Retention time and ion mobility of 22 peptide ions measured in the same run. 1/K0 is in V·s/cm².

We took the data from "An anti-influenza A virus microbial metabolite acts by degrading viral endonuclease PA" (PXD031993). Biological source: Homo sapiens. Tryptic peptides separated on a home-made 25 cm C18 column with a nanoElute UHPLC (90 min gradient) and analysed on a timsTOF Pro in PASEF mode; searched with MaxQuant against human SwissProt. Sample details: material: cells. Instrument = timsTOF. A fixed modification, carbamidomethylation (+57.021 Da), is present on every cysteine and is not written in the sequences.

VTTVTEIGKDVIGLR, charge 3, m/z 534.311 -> 1/K0 0.829, RT 54.6 min
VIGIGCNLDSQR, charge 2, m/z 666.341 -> 1/K0 0.984, RT 33.9 min
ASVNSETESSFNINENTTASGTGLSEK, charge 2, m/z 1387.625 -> 1/K0 1.344, RT 39.0 min
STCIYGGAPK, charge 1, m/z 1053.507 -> 1/K0 1.161, RT 15.1 min
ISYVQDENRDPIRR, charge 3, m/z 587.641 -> 1/K0 0.845, RT 17.2 min
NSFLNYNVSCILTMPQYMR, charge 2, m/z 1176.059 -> 1/K0 1.279, RT 83.9 min
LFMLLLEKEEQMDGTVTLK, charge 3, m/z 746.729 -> 1/K0 0.999, RT 76.1 min
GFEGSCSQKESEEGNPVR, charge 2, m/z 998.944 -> 1/K0 1.185, RT 11.0 min
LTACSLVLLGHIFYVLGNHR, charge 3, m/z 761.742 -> 1/K0 1.024, RT 85.8 min
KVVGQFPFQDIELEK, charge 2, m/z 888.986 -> 1/K0 1.124, RT 59.0 min
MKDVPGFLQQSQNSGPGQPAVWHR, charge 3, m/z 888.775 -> 1/K0 0.999, RT 44.9 min
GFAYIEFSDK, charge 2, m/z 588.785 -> 1/K0 0.911, RT 51.9 min
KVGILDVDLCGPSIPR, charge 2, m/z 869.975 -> 1/K0 1.104, RT 61.0 min
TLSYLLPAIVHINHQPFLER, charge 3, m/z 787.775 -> 1/K0 1.007, RT 73.5 min
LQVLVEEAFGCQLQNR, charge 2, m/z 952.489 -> 1/K0 1.157, RT 64.5 min
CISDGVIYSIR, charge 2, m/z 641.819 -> 1/K0 0.952, RT 47.2 min
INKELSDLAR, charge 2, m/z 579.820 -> 1/K0 0.943, RT 24.0 min
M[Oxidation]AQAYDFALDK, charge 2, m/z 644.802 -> 1/K0 0.950, RT 38.4 min
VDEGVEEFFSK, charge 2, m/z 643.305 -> 1/K0 0.945, RT 52.1 min
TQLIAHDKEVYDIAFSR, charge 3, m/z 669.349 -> 1/K0 0.917, RT 44.3 min
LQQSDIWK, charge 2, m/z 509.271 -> 1/K0 0.847, RT 29.0 min
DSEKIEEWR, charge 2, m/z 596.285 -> 1/K0 0.927, RT 19.8 min